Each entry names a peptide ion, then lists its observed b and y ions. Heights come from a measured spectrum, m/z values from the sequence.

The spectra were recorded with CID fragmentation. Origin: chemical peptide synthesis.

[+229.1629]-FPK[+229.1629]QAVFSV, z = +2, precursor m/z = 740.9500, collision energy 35
    [352.187, 10] y3
    [377.239, 230] b1
    [480.308, 130] b4++
    [515.826, 500] b5++
    [552.834, 30] y8++
    [565.360, 999] b6++
    [638.895, 929] b7++
    [682.411, 629] b8++
    [831.549, 30] b3
    [959.608, 30] b4
    [1007.609, 20] y7
    [1030.645, 40] b5
    [1104.661, 569] y8
    [1129.713, 50] b6
    [1276.782, 10] b7

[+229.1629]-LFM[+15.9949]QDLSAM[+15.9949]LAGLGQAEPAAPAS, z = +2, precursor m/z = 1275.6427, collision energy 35
    [490.323, 50] b2
    [513.267, 859] y6
    [637.358, 20] b3
    [642.309, 190] y7
    [713.346, 70] y8
    [765.417, 40] b4
    [841.405, 50] y9
    [880.444, 120] b5
    [898.427, 539] y10
    [993.528, 400] b6
    [1011.511, 100] y11
    [1068.532, 589] y12
    [1080.560, 210] b7
    [1139.569, 729] y13
    [1151.597, 250] b8
    [1252.653, 110] y14
    [1298.632, 260] b9
    [1399.689, 110] y15
    [1411.716, 330] b10
    [1470.726, 70] y16
    [1482.753, 999] b11
    [1539.775, 120] b12
    [1557.758, 110] y17
    [1652.859, 939] b13
    [1670.842, 20] y18
    [1709.880, 110] b14
    [1785.869, 10] y19
    [1837.939, 190] b15
    [1908.976, 300] b16

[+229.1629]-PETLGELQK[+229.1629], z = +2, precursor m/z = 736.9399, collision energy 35
    [327.223, 10] b1
    [376.276, 529] y1
    [456.266, 789] b2
    [504.334, 380] y2
    [557.313, 549] b3
    [617.418, 889] y3
    [670.397, 579] b4
    [727.419, 490] b5
    [746.461, 170] y4
    [803.482, 999] y5
    [856.461, 769] b6
    [916.567, 430] y6
    [969.545, 340] b7
    [1017.614, 789] y7
    [1097.604, 440] b8
    [1146.657, 90] y8

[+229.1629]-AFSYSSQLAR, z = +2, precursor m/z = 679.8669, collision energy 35
    [246.156, 50] y2
    [287.669, 50] y5++
    [301.207, 400] b1
    [331.185, 25] y6++
    [359.240, 100] y3
    [448.276, 400] b2
    [456.233, 75] y8++
    [487.299, 125] y4
    [529.767, 125] y9++
    [535.308, 500] b3
    [574.331, 150] y5
    [661.363, 999] y6
    [698.371, 450] b4
    [785.403, 300] b5
    [824.426, 425] y7
    [872.435, 150] b6
    [911.458, 624] y8
    [1000.494, 724] b7
    [1058.526, 874] y9
    [1113.578, 450] b8
    [1184.615, 899] b9

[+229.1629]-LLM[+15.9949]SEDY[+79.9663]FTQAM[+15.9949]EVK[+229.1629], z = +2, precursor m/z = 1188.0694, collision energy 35
    [343.254, 110] b1
    [376.276, 599] y1
    [456.338, 390] b2
    [475.344, 340] y2
    [599.821, 20] y8++
    [603.374, 290] b3
    [604.387, 340] y3
    [690.406, 110] b4
    [721.335, 10] y9++
    [751.422, 170] y4
    [778.849, 30] y10++
    [819.448, 240] b5
    [822.459, 360] y5
    [843.370, 10] y11++
    [886.886, 120] y12++
    [934.475, 999] b6
    [950.518, 280] y6
    [960.404, 80] y13++
    [1016.946, 70] y14++
    [1051.566, 330] y7
    [1177.505, 80] b7
    [1198.634, 140] y8
    [1324.573, 270] b8
    [1425.621, 100] b9
    [1441.664, 759] y9
    [1553.680, 230] b10
    [1556.691, 250] y10
    [1624.717, 260] b11
    [1685.733, 20] y11
    [1771.752, 100] b12
    [1772.765, 330] y12
    [1900.795, 170] b13
    [1919.801, 150] y13
    [1999.863, 250] b14

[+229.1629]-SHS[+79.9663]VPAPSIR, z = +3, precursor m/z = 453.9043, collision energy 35
    [175.119, 60] y1
    [227.634, 20] b2++
    [236.648, 50] y4++
    [288.203, 10] y2
    [311.133, 689] b3++
    [320.692, 999] y6++
    [360.668, 130] b4++
    [370.227, 40] y7++
    [375.235, 20] y3
    [409.194, 30] b5++
    [444.713, 180] b6++
    [472.288, 290] y4
    [493.239, 30] b7++
    [522.255, 40] y9++
    [536.755, 10] b8++
    [543.325, 40] y5
    [593.297, 200] b9++
    [621.260, 30] b3
    [640.378, 569] y6
    [720.328, 50] b4
    [739.446, 10] y7

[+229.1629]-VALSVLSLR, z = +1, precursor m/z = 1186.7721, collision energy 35
    [329.239, 10] b1
    [375.235, 20] y3
    [400.276, 180] b2
    [488.319, 30] y4
    [513.360, 300] b3
    [587.388, 40] y5
    [600.392, 500] b4
    [674.420, 40] y6
    [699.460, 599] b5
    [787.504, 50] y7
    [812.544, 999] b6
    [858.541, 50] y8
    [899.576, 699] b7
    [1012.660, 220] b8